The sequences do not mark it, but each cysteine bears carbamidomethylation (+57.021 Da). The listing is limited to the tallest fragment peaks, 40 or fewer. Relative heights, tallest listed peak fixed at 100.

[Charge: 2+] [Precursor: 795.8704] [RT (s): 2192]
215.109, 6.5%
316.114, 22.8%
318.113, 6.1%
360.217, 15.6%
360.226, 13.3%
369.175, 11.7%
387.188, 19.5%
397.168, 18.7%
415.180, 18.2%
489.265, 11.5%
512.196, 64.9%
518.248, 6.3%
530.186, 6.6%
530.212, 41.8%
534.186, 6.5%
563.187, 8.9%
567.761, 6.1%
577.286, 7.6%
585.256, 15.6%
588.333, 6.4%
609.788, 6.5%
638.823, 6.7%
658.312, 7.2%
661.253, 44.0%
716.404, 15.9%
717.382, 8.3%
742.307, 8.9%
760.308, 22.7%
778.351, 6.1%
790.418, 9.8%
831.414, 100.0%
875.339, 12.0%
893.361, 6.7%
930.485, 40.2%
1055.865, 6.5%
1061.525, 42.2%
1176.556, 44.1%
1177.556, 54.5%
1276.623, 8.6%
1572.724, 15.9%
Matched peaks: 360.226 (y4), 489.265 (y5 +E), 588.333 (y6 +V), 716.404 (y7 +Q), 831.414 (y8 +D), 930.485 (y9 +V), 1061.525 (y10 +M), 1176.556 (y11 +D), 316.114 (b3 +EDA), 415.180 (b4 +V), 530.212 (b5 +D), 661.253 (b6 +M), 760.308 (b7 +V), 875.339 (b8 +D), 397.168 (b4-18), 512.196 (b5-18), 742.307 (b7-18), 387.188 (a4), 1177.556 (y11+i)
Candidate: EDAVDMVDQVEGGVK
Estimated confidence: high
Theoretical neutral mass: 1589.7243 Da; Mass error: +1.2 ppm; Matched intensity: 77%; Bond coverage: 9 of 14; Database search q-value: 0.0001; From protein: TonB-dependent receptor SucA (CCNA_01194, A0A0H3C7C3); Taxon: Caulobacter vibrioides; Order not shown by the fragments: E1-A3, G12-K15

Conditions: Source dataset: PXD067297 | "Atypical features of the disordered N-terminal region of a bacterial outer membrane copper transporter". Sample: Caulobacter vibrioides NA1000. Protein digestion was performed with trypsin. Instrument = timsTOF Pro.